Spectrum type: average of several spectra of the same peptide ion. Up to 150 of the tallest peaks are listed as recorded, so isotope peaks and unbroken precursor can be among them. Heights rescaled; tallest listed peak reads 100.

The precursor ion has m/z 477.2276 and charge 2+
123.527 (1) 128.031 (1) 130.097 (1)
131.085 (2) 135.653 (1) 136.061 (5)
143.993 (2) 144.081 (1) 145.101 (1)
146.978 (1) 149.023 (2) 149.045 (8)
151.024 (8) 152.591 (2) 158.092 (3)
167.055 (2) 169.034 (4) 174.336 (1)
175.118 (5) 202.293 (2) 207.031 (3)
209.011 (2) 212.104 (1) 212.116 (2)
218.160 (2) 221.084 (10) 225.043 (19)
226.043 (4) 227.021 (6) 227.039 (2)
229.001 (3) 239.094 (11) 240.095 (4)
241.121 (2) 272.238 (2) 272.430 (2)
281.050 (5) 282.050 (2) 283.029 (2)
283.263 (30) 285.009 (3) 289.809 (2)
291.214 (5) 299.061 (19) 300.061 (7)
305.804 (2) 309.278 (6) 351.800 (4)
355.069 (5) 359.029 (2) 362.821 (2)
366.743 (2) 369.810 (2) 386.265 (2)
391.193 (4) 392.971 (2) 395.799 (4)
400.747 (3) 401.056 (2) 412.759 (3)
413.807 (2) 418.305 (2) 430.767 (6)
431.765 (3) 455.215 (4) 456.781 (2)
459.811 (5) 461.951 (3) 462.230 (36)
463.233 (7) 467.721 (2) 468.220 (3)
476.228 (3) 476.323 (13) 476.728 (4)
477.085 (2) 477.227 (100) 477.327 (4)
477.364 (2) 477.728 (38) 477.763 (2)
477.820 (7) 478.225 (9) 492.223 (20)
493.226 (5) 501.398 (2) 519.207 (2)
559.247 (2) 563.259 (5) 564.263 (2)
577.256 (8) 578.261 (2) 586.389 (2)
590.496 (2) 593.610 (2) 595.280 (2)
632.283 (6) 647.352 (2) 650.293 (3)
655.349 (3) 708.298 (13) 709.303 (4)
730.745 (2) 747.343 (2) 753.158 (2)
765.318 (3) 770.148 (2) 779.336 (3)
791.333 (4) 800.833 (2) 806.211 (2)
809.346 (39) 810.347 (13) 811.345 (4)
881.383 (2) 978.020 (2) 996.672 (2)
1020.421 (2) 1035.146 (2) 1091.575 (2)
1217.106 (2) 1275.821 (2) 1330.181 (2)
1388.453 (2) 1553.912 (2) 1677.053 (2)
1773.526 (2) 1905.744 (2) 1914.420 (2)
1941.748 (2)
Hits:
#1 [iTRAQ4plex]-TMDASER	confident
Modified residues: an iTRAQ 4-plex tag on the N-terminus
Chemical formula: C34[13C]3H64N11[15N]O15S
Theoretical neutral mass: 952.4406 Da
Intensity explained: 40%
Order not shown by the fragments: none
Labelled peaks: 158.092 = y1-17; 175.118 = y1; 218.160 = a1; 391.193 = y3; 462.230 = y4; 463.233 = y4+i; 468.220 = precursor-18^2; 477.227 = precursor^2; 477.728 = precursor^2+i; 478.225 = precursor^2+2i; 492.223 = b3; 493.226 = b3+i; 559.247 = y5-18; 563.259 = b4; 564.263 = b4+i; 577.256 = y5; 578.261 = y5+i; 632.283 = b5-18; 650.293 = b5; 708.298 = y6; 709.303 = y6+i; 779.336 = b6

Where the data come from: In terms of species, the sample is from Plasmodium falciparum. Dissociation method: HCD.